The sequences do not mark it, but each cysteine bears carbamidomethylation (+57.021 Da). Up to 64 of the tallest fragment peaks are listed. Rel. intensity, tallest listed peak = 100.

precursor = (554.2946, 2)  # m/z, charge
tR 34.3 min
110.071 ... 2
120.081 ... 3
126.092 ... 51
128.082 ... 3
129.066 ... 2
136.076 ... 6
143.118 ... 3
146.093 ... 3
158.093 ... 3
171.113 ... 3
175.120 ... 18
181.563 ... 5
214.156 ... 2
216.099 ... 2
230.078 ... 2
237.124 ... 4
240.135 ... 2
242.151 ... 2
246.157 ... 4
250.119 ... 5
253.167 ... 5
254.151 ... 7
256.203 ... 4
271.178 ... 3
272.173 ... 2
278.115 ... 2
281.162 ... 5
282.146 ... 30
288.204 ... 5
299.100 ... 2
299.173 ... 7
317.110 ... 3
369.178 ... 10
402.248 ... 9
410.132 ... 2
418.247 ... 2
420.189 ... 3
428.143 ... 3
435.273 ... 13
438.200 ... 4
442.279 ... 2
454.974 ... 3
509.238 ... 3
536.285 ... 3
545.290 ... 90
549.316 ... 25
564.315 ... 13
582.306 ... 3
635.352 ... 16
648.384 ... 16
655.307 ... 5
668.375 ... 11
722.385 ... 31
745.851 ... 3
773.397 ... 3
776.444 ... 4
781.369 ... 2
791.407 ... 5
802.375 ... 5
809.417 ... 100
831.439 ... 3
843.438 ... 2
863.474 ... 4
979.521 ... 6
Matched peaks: 809.417 (y7), 545.290 (precursor-18^2), 126.092 (imm(K(ac)-17)), 722.385 (y6), 282.146 (b2-17), 175.120 (y1), 635.352 (y5), 435.273 (y3), 564.315 (y4), 369.178 (b3-17), 299.173 (b2), 979.521 (y8), 281.162 (b2-18), 802.375 (b7-18), 655.307 (b6-18), 791.407 (y7-18), 288.204 (y2), 237.124 (b4^2), 143.118 (imm(K(ac))), 158.093 (y1-17), 120.081 (imm(F)), 271.178 (a2), 418.247 (y3-17)
Top candidate: QK[Acetyl]SSAEFLR (99%)
Molecular formula: C48H78N14O16 | Precursor error: +2.4 ppm | Protein match: Uncharacterized protein YLR257W (YLR257W, Q06146) | Protein positions: 227-235 | Species: Saccharomyces cerevisiae | Order taken from the database: none

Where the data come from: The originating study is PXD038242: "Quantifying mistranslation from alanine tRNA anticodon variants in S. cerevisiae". The specimen is from Saccharomyces cerevisiae. Sample conditions: material: cells; medium: medium lacking leucine and uracil. Proteolysis: trypsin. How were the spectra acquired? On Orbitrap Eclipse, using HCD.